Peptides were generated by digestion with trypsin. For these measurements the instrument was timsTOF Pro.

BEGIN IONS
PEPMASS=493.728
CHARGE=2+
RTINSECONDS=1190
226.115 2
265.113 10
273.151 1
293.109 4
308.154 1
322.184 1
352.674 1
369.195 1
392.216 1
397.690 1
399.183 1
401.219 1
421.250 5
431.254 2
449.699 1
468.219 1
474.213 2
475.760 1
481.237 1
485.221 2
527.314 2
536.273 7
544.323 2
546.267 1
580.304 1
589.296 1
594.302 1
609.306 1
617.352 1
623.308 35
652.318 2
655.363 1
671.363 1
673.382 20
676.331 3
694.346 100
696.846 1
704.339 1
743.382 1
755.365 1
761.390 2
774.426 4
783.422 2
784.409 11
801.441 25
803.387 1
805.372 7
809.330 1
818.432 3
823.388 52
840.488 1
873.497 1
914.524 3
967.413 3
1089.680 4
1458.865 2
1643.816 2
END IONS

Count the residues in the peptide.
Its length is 8 residues.

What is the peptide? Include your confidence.
YEASDVFR
Estimated probability: 0.99

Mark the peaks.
[(322.18, "y2"), (421.25, "y3"), (536.27, "y4"), (623.31, "y5"), (694.35, "y6"), (823.39, "y7"), (293.11, "b2"), (676.33, "y6-H2O"), (805.37, "y7-H2O"), (265.11, "a2"), (485.22, "precursor-NH3(2+)")]
Probably co-isolated: AIQELNLGK (2+), giving y4 431.25, y6 673.38, y7 801.44, y8 914.52